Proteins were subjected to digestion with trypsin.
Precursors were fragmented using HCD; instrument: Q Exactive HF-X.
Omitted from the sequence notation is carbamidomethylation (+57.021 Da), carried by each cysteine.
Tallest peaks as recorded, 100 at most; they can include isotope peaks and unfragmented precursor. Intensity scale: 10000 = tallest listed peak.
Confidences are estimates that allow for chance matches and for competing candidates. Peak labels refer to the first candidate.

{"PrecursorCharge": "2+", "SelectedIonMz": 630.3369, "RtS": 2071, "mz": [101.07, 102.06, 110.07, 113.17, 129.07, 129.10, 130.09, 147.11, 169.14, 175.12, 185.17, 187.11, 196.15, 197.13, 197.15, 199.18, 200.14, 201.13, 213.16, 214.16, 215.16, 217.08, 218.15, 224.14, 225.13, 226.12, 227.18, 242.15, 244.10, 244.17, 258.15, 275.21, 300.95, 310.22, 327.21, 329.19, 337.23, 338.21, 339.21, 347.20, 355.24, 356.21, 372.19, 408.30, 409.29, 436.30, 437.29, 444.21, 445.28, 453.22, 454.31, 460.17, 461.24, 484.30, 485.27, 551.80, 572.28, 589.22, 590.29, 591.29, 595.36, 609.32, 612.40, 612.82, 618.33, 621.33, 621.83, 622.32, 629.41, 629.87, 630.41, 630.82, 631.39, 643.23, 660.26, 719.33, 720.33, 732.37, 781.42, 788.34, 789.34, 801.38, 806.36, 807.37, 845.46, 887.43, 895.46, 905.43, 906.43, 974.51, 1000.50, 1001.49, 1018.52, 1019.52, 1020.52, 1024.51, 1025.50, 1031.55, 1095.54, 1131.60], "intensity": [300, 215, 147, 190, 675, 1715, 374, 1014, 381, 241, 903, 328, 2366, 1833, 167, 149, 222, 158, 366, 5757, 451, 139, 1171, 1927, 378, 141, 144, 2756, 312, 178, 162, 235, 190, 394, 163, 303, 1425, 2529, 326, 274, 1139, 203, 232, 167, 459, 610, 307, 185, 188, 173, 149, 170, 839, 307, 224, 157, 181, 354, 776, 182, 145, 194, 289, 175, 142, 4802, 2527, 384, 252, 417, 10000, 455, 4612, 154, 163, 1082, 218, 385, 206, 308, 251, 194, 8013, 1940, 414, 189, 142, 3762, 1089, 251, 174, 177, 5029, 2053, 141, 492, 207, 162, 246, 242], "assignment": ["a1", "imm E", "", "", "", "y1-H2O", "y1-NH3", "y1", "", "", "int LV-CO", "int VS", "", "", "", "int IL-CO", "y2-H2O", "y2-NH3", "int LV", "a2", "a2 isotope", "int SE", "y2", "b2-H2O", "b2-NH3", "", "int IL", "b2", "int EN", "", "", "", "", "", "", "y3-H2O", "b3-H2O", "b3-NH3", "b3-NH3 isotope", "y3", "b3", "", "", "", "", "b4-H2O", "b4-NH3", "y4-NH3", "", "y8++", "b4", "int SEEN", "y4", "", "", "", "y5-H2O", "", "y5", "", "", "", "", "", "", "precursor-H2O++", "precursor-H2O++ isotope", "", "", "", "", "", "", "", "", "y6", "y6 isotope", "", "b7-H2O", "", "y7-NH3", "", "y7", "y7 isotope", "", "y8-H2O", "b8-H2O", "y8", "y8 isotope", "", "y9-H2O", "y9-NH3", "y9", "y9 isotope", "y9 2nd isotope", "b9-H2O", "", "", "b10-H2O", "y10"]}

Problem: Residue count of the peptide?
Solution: Residues: 11.

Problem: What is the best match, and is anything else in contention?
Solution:
1. QILVSEENEAK [99%]

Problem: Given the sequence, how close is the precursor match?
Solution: The deviation from the calculated m/z of 630.3275 is +14.9 ppm.

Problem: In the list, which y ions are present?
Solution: y1, y2, y3, y4, y5, y6, y7, y8, y9 and y10.